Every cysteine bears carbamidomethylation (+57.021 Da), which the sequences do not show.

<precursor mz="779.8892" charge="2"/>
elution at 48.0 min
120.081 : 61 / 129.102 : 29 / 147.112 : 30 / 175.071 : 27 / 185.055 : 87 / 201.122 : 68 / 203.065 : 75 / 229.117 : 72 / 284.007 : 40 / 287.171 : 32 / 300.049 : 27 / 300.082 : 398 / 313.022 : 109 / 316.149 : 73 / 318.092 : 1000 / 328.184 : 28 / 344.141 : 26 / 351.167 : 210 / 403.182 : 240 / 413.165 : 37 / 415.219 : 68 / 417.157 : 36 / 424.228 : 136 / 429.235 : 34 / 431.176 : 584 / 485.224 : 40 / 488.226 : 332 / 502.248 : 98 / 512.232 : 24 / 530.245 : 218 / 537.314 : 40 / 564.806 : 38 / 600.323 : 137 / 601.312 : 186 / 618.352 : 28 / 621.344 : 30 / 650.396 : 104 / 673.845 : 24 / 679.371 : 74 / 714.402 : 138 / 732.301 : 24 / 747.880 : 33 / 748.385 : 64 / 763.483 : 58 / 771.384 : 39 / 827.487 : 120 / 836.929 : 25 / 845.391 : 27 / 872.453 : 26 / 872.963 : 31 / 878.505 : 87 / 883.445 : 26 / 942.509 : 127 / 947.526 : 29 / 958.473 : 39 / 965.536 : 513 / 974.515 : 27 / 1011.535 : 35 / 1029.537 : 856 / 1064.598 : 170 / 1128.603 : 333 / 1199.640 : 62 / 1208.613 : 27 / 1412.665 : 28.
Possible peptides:
- DSDLVSDILIHGM(ox)K	confident, 99%
Modifications: oxidation on M13; Chemical formula: C66H111N17O24S; Protein: DIS3-like exonuclease 1 (DIS3L, Q8TF46); Residues: 270-283; Taxon: Homo sapiens; Residues whose order the peaks leave open: D1-S2, G12-M13
Assignments:
120.081 : 61 (none) / 129.102 : 29 (y1-H2O) / 147.112 : 30 (y1) / 175.071 : 27 (a2) / 185.055 : 87 (b2-H2O) / 201.122 : 68 (internal-DL-CO) / 203.065 : 75 (b2) / 229.117 : 72 (internal-DL) / 284.007 : 40 (none) / 287.171 : 32 (y3-CH4SO) / 300.049 : 27 (none) / 300.082 : 398 (b3-H2O) / 313.022 : 109 (none) / 316.149 : 73 (internal-SDL) / 318.092 : 1000 (b3) / 328.184 : 28 (internal-DLV) / 344.141 : 26 (none) / 351.167 : 210 (y3) / 403.182 : 240 (a4) / 413.165 : 37 (b4-H2O) / 415.219 : 68 (internal-SDLV) / 417.157 : 36 (none) / 424.228 : 136 (y4-CH4SO) / 429.235 : 34 (internal-SDIL) / 431.176 : 584 (b4) / 485.224 : 40 (none) / 488.226 : 332 (y4) / 502.248 : 98 (a5) / 512.232 : 24 (b5-H2O) / 530.245 : 218 (b5) / 537.314 : 40 (y5-CH4SO) / 564.806 : 38 (y10 2+) / 600.323 : 137 (none) / 601.312 : 186 (y5) / 618.352 : 28 (none) / 621.344 : 30 (y11 2+) / 650.396 : 104 (y6-CH4SO) / 673.845 : 24 (none) / 679.371 : 74 (none) / 714.402 : 138 (y6) / 732.301 : 24 (b7) / 747.880 : 33 (none) / 748.385 : 64 (none) / 763.483 : 58 (y7-CH4SO) / 771.384 : 39 (p-NH3 2+) / 827.487 : 120 (y7) / 836.929 : 25 (none) / 845.391 : 27 (b8) / 872.453 : 26 (none) / 872.963 : 31 (none) / 878.505 : 87 (y8-CH4SO) / 883.445 : 26 (none) / 942.509 : 127 (y8) / 947.526 : 29 (none) / 958.473 : 39 (b9) / 965.536 : 513 (y9-CH4SO) / 974.515 : 27 (none) / 1011.535 : 35 (y9-H2O) / 1029.537 : 856 (y9) / 1064.598 : 170 (none) / 1128.603 : 333 (y10) / 1199.640 : 62 (none) / 1208.613 : 27 (b11) / 1412.665 : 28 (b13).

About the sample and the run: organism=Homo sapiens. Protein digestion was performed with trypsin. Fragmentation used: HCD.